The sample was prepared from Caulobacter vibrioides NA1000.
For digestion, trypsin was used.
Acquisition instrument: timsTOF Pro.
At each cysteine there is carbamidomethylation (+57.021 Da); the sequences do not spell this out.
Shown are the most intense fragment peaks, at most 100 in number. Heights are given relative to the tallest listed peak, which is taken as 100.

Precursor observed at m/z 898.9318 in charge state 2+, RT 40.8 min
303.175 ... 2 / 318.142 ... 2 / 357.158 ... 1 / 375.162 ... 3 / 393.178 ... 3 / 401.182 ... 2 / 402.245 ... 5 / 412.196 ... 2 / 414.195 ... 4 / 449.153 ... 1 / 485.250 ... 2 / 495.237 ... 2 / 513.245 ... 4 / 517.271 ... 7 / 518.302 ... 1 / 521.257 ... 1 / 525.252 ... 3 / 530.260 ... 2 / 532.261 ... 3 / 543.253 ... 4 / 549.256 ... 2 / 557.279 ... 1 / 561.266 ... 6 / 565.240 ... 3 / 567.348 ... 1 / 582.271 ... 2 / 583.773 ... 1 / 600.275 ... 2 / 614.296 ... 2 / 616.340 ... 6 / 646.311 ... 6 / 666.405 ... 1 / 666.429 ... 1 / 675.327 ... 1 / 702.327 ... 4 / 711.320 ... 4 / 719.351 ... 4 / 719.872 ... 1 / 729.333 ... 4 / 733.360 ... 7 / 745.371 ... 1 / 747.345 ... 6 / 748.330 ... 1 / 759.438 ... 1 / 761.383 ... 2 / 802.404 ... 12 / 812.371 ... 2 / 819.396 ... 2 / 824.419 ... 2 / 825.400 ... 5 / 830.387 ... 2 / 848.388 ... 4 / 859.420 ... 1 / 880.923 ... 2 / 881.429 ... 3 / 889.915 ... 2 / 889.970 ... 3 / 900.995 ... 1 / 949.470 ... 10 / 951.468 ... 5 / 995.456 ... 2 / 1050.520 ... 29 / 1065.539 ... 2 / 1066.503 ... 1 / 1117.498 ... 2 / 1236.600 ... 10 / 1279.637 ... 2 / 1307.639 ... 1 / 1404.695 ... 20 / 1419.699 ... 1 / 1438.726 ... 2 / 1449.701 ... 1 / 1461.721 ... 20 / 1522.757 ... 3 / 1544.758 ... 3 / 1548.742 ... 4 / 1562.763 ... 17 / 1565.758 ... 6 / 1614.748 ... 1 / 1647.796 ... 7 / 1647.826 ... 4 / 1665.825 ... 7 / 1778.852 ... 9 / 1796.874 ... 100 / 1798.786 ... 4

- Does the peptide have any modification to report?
  No modification to report.

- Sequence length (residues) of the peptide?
  Residues: 16.

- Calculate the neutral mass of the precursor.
  Taking the proton mass 1.00728 off the m/z and then multiplying by 2 gives 1795.849 Da.

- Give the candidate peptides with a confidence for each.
  1. FSTGPAWTFADVDVQR	0.99

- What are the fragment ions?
  303.18 (y2); 318.14 (b3-H2O); 375.16 (b4-H2O); 393.18 (b4); 402.25 (y3); 412.20 (GPAW internal); 517.27 (y4); 543.25 (b6-H2O); 561.27 (b6); 616.34 (y5); 719.35 (a7); 729.33 (b7-H2O); 747.35 (b7); 802.40 (y7); 825.40 (y15(2+)); 830.39 (b8-H2O); 848.39 (b8); 889.92 (parent-H2O(2+)); 949.47 (y8); 995.46 (b9); 1050.52 (y9); 1066.50 (b10); 1236.60 (y10); 1307.64 (y11); 1404.70 (y12); 1461.72 (y13); 1544.76 (y14-H2O); 1562.76 (y14)